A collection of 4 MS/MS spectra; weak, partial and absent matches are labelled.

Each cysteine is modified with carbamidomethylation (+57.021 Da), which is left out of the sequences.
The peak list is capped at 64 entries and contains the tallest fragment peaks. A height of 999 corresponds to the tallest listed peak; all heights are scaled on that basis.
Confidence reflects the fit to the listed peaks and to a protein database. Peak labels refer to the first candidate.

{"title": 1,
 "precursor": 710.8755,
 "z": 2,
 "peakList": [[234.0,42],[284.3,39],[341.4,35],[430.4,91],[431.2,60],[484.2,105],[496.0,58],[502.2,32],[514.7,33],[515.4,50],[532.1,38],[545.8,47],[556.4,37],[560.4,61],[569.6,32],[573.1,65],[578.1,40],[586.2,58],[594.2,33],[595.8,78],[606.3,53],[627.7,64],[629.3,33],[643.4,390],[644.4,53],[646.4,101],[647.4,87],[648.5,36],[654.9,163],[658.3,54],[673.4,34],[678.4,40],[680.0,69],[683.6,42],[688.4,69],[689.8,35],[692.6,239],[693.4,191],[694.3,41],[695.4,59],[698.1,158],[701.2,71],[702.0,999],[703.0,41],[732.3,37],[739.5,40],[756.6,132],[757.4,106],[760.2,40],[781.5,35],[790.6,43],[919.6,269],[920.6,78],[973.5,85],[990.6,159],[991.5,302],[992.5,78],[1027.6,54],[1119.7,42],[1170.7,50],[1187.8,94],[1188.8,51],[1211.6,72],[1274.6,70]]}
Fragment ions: 430.4 is y_4, 643.4 is y_6, 756.6 is y_7, 919.6 is y_8, 990.6 is y_9, 1119.7 is y_10, 560.4 is y_10²⁺, 646.4 is y_12²⁺, 431.2 is b_4, 502.2 is b_5, 991.5 is b_9, 1187.8 is b_11, 1274.6 is b_12, 739.5 is y_7-NH3, 284.3 is b_3-H2O, 484.2 is b_5-H2O, 973.5 is b_9-H2O, 702.0 is precursor-H2O²⁺, 644.4 is y_6 13C, 920.6 is y_8 13C, 992.5 is b_9 13C, 1188.8 is b_11 13C
Candidates, best first:
* ETAEAYLGRPVSK	very strong, 99%
Modified residues: none
Theoretical neutral mass: 1419.7358 Da
Intensity explained: 56%
Bonds covered: 9 of 12
Precursor neutral mass: 1419.736 Da

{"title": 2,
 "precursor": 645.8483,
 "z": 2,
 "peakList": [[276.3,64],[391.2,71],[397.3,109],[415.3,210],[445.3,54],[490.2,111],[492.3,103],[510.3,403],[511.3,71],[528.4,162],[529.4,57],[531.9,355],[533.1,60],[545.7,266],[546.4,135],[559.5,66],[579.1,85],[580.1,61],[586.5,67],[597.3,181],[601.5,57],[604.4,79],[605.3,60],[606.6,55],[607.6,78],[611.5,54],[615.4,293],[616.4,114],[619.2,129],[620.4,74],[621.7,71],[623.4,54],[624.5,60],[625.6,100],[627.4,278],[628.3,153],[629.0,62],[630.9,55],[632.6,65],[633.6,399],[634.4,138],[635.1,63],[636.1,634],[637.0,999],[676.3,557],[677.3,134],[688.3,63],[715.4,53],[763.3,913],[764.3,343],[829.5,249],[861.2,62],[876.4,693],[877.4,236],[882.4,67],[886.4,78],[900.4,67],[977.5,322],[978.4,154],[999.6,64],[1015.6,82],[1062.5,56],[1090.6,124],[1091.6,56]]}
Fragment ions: 276.3 is y_2, 391.2 is y_3, 490.2 is y_4, 619.2 is y_5, 676.3 is y_6, 763.3 is y_7, 876.4 is y_8, 977.5 is y_9, 1090.6 is y_10, 545.7 is y_10²⁺, 415.3 is b_4, 528.4 is b_5, 615.4 is b_6, 900.4 is b_9, 1015.6 is b_10, 397.3 is b_4-H2O, 510.3 is b_5-H2O, 597.3 is b_6-H2O, 882.4 is b_9-H2O, 637.0 is precursor-H2O²⁺, 511.3 is b_5-H2O 13C, 529.4 is b_5 13C, 616.4 is b_6 13C, 677.3 is y_6 13C, 764.3 is y_7 13C, 877.4 is y_8 13C, 978.4 is y_9 13C, 1091.6 is y_10 13C
Candidates, best first:
* SLLTISGEVDTR	very strong, 99%
Modified residues: none
Theoretical neutral mass: 1289.6827 Da
Intensity explained: 62%
Bonds covered: 9 of 11
Source protein: Uncharacterized protein (KP509_14G020600, A0A8T2TCU4)
Species: Ceratopteris richardii
Precursor neutral mass: 1289.682 Da

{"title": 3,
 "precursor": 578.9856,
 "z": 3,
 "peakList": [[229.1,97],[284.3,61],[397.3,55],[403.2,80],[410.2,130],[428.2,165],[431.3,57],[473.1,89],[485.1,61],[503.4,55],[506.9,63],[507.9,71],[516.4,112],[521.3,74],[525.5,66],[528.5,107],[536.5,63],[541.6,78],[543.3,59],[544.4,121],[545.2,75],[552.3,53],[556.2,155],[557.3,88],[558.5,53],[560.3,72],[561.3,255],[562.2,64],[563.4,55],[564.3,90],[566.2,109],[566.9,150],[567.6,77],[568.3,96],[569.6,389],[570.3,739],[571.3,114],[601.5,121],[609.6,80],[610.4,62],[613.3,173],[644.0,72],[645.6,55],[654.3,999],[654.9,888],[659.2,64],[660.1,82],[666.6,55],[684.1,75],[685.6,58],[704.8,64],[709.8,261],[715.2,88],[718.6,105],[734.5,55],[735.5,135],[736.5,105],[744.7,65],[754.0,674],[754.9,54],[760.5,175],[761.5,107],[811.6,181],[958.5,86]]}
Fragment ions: 718.6 is y_12²⁺, 754.0 is y_13²⁺, 811.6 is y_14²⁺, 229.1 is b_2, 428.2 is b_4, 410.2 is b_4-H2O, 654.3 is b_6 or y_11²⁺
Candidates, best first:
* LDAQPELFIHIVPDK	weak, 60%
* other	weak, 40%
Precursor neutral mass: 1733.935 Da

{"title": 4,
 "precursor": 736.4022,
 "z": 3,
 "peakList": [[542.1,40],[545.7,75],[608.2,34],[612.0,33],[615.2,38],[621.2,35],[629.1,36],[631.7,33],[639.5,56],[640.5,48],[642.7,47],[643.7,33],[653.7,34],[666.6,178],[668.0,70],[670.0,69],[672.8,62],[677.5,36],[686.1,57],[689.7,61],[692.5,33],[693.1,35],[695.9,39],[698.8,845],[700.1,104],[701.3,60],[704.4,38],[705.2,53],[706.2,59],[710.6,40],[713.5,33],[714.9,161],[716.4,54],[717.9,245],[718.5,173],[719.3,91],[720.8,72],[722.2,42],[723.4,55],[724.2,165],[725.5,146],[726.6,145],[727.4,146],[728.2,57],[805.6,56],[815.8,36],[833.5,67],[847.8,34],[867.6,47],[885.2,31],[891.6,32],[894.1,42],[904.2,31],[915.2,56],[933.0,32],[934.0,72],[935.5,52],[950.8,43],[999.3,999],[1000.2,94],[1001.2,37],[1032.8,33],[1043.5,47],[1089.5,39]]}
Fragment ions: 935.5 is y_8, 1089.5 is y_10, 999.3 is y_18²⁺, 698.8 is y_19³⁺, 666.6 is y_18³⁺ or y_12-H2O²⁺
Candidates, best first:
* IPPAYSKTFLGPPHGIQVER	moderate, 65%
* other	very weak, 35%
Precursor neutral mass: 2206.185 Da

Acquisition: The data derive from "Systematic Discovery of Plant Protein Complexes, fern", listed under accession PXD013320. The material is from Ceratopteris richardii. Protein cleavage by trypsin. Instrument for these spectra: Orbitrap Fusion. Low-resolution MS/MS; allow 0.5 m/z on fragment masses.